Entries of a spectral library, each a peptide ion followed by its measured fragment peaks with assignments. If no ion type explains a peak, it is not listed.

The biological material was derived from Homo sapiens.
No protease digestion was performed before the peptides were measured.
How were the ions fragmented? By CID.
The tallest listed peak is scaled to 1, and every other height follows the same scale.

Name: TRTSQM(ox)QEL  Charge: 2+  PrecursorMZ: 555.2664
    243.13 <0.057> "y2-H2O"
    258.16 <0.097> "b2"
    359.20 <0.033> "b3"
    371.19 <0.051> "y3-H2O"
    425.20 <0.043> "b7(2+)"
    446.24 <0.050> "b4"
    480.71 <0.350> "b8-H2O(2+)"
    481.21 <0.279> "b8-NH3(2+)"
    489.72 <1.000> "b8(2+)"
    519.21 <0.039> "y4-NH3"
    523.27 <0.076> "prec-CH4SO(2+)"
    536.24 <0.100> "y4"
    574.29 <0.158> "b5"
    721.33 <0.135> "b6"
    849.39 <0.161> "b7"
    852.38 <0.157> "y7"
    944.48 <0.057> "y8-CH4SO"
    978.43 <0.067> "b8"
Match confidence: confident

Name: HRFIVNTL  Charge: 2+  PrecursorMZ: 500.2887
    215.14 <0.072> "y2-H2O"
    216.10 <0.051> "internal-NT"
    233.15 <0.119> "y2"
    294.17 <0.139> "b2"
    315.16 <0.021> "internal-VNT"
    327.20 <0.033> "b5(2+)"
    329.18 <0.196> "y3-H2O"
    330.17 <0.049> "y3-NH3"
    347.19 <0.049> "y3"
    375.71 <0.025> "b6-NH3(2+)"
    384.22 <0.305> "b6(2+)"
    425.74 <0.331> "b7-H2O(2+)"
    428.25 <0.198> "y4-H2O"
    429.23 <0.024> "y4-NH3"
    434.74 <1.000> "b7(2+)"
    446.26 <0.045> "y4"
    474.27 <0.037> "internal-FIVN"
    554.32 <0.472> "b4"
    625.39 <0.021> "a5"
    653.39 <0.597> "b5"
    688.40 <0.030> "y6-H2O"
    706.41 <0.035> "y6"
    767.43 <0.297> "b6"
    862.51 <0.039> "y7"
    868.48 <0.037> "b7"
Match confidence: confident

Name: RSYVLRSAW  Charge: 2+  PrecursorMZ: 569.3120
    205.10 <0.203> "y1"
    379.72 <0.170> "b6-NH3(2+)"
    388.23 <0.555> "b6(2+)"
    431.75 <0.504> "b7(2+)"
    458.75 <0.190> "b8-NH3(2+)"
    467.27 <0.527> "b8(2+)"
    506.27 <0.207> "b4"
    619.35 <0.199> "b5"
    632.35 <0.178> "y5"
    894.48 <0.686> "y7"
    916.50 <0.697> "b8-NH3"
    963.50 <0.197> "y8-H2O"
    981.51 <1.000> "y8"
Match confidence: confident

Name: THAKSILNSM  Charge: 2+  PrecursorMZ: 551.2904
    237.09 <0.120> "y2"
    239.11 <0.376> "b2"
    310.15 <0.121> "b3"
    333.12 <0.131> "y3-H2O"
    424.74 <0.276> "b8-NH3(2+)"
    467.76 <0.416> "b9-H2O(2+)"
    468.25 <0.409> "b9-NH3(2+)"
    476.76 <0.171> "b9(2+)"
    500.77 <0.093> "y9(2+)"
    638.36 <0.207> "b6"
    751.45 <0.438> "b7"
    792.43 <0.124> "y7"
    846.44 <0.162> "y8-NH3"
    848.46 <0.127> "b8-NH3"
    863.47 <1.000> "y8"
    865.49 <0.230> "b8"
Match confidence: confident

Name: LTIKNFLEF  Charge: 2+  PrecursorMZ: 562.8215
    166.09 <0.167> "y1"
    277.12 <0.365> "y2-H2O"
    295.13 <0.155> "y2"
    310.21 <0.111> "b3-H2O"
    471.28 <0.106> "b8-H2O(2+)"
    480.28 <0.624> "b8(2+)"
    504.25 <0.120> "internal-NFLE"
    797.42 <0.127> "y6"
    830.51 <0.923> "b7"
    910.50 <0.190> "y7"
    959.56 <1.000> "b8"
Match confidence: confident